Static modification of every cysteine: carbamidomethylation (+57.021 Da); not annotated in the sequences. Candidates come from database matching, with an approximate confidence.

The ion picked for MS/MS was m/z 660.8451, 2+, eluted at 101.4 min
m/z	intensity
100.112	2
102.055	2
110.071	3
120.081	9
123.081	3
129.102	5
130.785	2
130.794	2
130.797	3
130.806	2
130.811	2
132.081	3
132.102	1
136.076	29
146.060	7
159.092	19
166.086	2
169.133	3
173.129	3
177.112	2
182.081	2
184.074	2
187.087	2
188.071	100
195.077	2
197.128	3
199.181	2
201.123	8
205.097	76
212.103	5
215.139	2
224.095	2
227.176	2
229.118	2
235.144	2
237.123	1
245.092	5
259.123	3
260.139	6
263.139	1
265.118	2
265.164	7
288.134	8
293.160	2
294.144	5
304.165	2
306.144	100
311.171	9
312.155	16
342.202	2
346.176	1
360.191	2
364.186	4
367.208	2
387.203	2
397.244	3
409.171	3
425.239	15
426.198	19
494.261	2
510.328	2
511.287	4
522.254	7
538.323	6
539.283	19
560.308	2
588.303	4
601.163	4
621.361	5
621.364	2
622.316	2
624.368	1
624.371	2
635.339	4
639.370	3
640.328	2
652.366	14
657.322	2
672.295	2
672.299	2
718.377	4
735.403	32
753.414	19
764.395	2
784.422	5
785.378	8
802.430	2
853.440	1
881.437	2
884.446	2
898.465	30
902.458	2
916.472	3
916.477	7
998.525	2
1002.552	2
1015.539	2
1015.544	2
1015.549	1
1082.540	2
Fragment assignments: 136.076 is immonium Y, 159.092 is immonium W, 169.133 is internal-PV-CO, 173.129 is internal-VT-CO, 187.087 is y1-H2O, 195.077 is b2-NH3, 197.128 is internal-PV, 199.181 is internal-IL-CO, 201.123 is internal-VT, 205.097 is y1, 212.103 is b2, 215.139 is internal-LT, 227.176 is internal-IL, 229.118 is internal-DI, 235.144 is internal-YV-CO, 237.123 is internal-TY-CO, 263.139 is internal-YV, 265.118 is internal-TY, 288.134 is y2-H2O, 293.160 is b3-H2O, 294.144 is b3-NH3, 306.144 is y2, 311.171 is b3, 312.155 is internal-PVD, 342.202 is internal-DIL, 346.176 is internal-TYV-H2O, 364.186 is internal-TYV, 387.203 is y3-H2O, 409.171 is b4-NH3, 425.239 is internal-PVDI, 426.198 is b4, 511.287 is a5, 522.254 is b5-NH3, 538.323 is internal-PVDIL, 539.283 is b5, 624.371 is a6, 635.339 is b6-NH3, 639.370 is internal-PVDILT, 652.366 is b6, 735.403 is b7-H2O, 753.414 is b7, 764.395 is y6-H2O, 898.465 is b8-H2O, 916.477 is b8, 998.525 is b9-NH3, 1015.544 is b9
Interpretation: NPVDILTYVTW
Reliability: firm, 99%
Modifications: none
Molecular formula: C63H93N13O18
Calculated mass: 1319.6762 Da
Backbone bonds with an ion: 9 of 10
Order taken from the database: N1-P2

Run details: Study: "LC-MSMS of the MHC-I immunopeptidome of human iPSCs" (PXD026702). The sample under study is from Homo sapiens. Sample details: strain: Fibro-iPSC; material: cells; treatment: interferon gamma; dose: 40 ng/mL; time: 72 hours; extract: MHC class I immunoprecipitation (W6/32). Digestion protocol: none (no protease). The spectra were recorded on Q Exactive HF.